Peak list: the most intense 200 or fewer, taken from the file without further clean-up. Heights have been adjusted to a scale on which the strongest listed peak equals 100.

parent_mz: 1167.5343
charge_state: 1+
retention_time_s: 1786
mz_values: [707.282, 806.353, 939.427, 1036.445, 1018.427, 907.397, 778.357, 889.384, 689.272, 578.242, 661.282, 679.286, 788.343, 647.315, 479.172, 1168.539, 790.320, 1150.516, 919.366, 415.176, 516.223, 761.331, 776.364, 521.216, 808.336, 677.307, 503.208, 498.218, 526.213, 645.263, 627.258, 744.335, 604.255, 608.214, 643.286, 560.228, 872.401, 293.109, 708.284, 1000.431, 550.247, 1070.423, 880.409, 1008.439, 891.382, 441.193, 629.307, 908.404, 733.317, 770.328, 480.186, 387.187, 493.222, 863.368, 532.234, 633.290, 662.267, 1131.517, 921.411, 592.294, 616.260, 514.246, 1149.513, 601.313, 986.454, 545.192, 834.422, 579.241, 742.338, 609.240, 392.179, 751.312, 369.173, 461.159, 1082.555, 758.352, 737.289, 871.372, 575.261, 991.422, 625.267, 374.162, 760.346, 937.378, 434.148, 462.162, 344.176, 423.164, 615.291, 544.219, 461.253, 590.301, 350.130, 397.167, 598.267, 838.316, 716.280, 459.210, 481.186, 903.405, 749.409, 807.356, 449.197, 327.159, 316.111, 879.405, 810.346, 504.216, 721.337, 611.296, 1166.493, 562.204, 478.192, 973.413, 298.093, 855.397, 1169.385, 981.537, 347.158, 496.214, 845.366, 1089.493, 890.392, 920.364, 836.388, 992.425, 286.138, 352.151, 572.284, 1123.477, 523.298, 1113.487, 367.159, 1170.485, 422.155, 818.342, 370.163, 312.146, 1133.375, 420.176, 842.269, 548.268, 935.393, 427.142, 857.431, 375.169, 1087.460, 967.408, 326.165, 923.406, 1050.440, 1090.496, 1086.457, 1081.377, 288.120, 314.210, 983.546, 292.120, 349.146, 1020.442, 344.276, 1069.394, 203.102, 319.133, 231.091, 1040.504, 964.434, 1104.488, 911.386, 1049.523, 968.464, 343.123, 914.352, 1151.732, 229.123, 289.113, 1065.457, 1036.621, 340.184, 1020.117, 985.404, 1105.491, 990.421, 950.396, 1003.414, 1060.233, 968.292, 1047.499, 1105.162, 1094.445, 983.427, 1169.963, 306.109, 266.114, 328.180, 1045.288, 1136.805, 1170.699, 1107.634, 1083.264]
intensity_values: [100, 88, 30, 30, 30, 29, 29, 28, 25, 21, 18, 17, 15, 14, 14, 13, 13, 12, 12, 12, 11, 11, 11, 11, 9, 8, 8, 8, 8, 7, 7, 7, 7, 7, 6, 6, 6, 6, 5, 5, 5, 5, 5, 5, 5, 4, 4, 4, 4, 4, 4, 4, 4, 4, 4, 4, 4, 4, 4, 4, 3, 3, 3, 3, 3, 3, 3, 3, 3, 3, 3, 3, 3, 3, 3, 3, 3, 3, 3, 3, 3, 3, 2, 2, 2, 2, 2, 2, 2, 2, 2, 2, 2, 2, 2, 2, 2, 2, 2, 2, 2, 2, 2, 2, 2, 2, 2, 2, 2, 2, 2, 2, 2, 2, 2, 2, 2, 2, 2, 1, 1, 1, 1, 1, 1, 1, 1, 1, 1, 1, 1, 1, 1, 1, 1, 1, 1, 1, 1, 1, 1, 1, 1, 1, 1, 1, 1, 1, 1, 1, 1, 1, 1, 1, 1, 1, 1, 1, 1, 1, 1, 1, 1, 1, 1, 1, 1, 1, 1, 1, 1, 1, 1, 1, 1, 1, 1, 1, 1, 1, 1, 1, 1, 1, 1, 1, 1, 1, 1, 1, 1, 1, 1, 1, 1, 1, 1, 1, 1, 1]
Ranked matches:
1. EVYEGEVTEL [0.99]
Molecular formula: C51H78N10O21
Monoisotopic mass: 1166.5343 Da
Precursor mass error: -6.2 ppm
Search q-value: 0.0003
Protein: RuvB-like 1 (RUVBL1, Q9Y265)
Residues: 129-138
Stretches of unproven order: E1-V2
Ion assignments:
m/z 286.138: GEV internal
m/z 293.109: YE internal
m/z 316.111: EGE internal
m/z 344.176: y3-H2O
m/z 350.130: YEG internal
m/z 387.187: GEVT internal
m/z 392.179: b3
m/z 415.176: EGEV internal
m/z 449.197: VYEG internal
m/z 459.210: EVTE internal
m/z 461.253: y4
m/z 479.172: YEGE internal
m/z 493.222: a4
m/z 521.216: b4
m/z 550.247: a5
m/z 560.228: b5-H2O
m/z 572.284: y5-H2O
m/z 578.242: b5
m/z 579.241: b5+i
m/z 590.301: y5
m/z 629.307: y6-H2O
m/z 647.315: y6
m/z 679.286: a6
m/z 689.272: b6-H2O
m/z 707.282: b6
m/z 708.284: b6+i
m/z 758.352: y7-H2O
m/z 776.364: y7
m/z 778.357: a7
m/z 788.343: b7-H2O
m/z 806.353: b7
m/z 807.356: b7+i
m/z 879.405: a8
m/z 889.384: b8-H2O
m/z 890.392: b8-H2O+i
m/z 907.397: b8
m/z 908.404: b8+i
m/z 921.411: y8-H2O
m/z 939.427: y8
m/z 1008.439: a9
m/z 1018.427: b9-H2O
m/z 1036.445: b9
m/z 1149.513: prec-H2O
m/z 1150.516: prec-NH3

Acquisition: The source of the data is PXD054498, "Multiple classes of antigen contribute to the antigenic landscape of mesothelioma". The sample was obtained from Homo sapiens. Conditions of this sample: material: pleural effusion cells; clinical group: epithelioid malignant pleural mesothelioma; extract: HLA class I peptides (W6/32 immunoprecipitation). Protease: none. Spectrometer: Bruker Daltonics timsTOF series.